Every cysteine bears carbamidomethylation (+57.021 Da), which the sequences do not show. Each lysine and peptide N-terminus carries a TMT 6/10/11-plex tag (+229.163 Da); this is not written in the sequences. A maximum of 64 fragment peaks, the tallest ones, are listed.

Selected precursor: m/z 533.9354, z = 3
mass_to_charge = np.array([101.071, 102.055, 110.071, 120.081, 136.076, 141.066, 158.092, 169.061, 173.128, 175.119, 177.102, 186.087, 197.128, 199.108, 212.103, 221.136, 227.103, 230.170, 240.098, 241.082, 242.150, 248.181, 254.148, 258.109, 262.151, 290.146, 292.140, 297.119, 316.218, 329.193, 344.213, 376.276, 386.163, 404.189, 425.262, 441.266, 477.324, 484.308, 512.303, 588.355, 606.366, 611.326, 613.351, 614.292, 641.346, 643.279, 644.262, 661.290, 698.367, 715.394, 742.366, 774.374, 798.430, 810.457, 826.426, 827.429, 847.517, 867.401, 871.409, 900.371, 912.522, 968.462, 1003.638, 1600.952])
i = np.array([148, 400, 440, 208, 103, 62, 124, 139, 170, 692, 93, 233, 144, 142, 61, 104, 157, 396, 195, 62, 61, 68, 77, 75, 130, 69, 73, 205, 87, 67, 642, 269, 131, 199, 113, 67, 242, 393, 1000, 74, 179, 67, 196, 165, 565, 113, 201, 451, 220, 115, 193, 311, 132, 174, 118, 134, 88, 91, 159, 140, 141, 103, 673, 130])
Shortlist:
#1 GGPAEGQLQENDR (very high)
Elemental formula: C62[13C]4H107N20[15N]O25; Matched intensity: 52%; Protein's organism: Homo sapiens; Neutral mass: 1598.784 Da; Stretches of unproven order: G1-G2, Q9-E10
Peak identities: immonium Q = 101.071, immonium E = 102.055, y(1)-NH3 = 158.092, y(1) = 175.119, cleaved tag = 230.170, AEG-H2O internal = 240.098, AEG internal = 258.109, y(2) = 290.146, a(2) = 316.218, b(2) = 344.213, y(3) = 404.189, b(3) = 441.266, a(4) = 484.308, b(4) = 512.303, a(5) = 613.351, b(5) = 641.346, y(5)-H2O = 643.279, y(5)-NH3 = 644.262, y(5) = 661.290, b(6) = 698.367, y(6) = 774.374, a(7) = 798.430, b(7) = 826.426

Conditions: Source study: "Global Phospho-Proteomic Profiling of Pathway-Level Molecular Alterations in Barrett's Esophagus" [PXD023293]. Species sampled: Homo sapiens. For digestion, trypsin was used. Acquisition instrument: Q Exactive HF-X. Fragment m/z values are singly charged equivalents where a charge could be assigned, and as recorded otherwise.